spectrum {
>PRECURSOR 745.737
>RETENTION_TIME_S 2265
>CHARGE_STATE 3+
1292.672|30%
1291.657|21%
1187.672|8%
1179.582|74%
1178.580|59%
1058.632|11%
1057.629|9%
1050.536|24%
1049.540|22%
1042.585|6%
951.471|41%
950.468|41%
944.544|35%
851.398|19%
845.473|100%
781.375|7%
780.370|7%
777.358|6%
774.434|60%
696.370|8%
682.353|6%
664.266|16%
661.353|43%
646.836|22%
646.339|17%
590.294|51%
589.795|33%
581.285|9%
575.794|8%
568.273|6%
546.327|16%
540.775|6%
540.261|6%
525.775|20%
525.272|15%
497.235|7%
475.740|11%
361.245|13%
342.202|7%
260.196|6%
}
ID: DTNQLHAAVVELVALDNATIK
Estimated confidence: firm
Share of listed intensity explained: 81%; Bonds covered: 12 of 20; Protein match: FeS assembly protein SufB (sufB, Q1DD60); Position in protein: 243-263; Neutral mass: 2234.189 Da
Peaks accounted for: 260.196 -> y2 | 342.202 -> internal VEL | 361.245 -> y3 | 475.740 -> b9^2 | 525.272 -> b10^2 | 525.775 -> b10^2+i | 546.327 -> y5 | 581.285 -> b11-17^2 | 589.795 -> b11^2 | 646.339 -> b12^2 | 646.836 -> b12^2+i | 661.353 -> y6 | 774.434 -> y7 | 780.370 -> b7 | 845.473 -> y8 | 851.398 -> b8 | 944.544 -> y9 | 950.468 -> b9 | 951.471 -> b9+i | 1049.540 -> b10 | 1050.536 -> b10+i | 1057.629 -> y10 | 1058.632 -> y10+i | 1178.580 -> b11 | 1179.582 -> b11+i | 1291.657 -> b12

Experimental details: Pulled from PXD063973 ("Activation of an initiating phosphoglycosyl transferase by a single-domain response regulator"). Sample source (organism): Myxococcus xanthus DK 1622. Recorded for this sample: strain: DK1622 background; material: cells. Enzymatic digestion was performed using trypsin. Spectra were acquired by HCD fragmentation; the instrument was Orbitrap Exploris 480.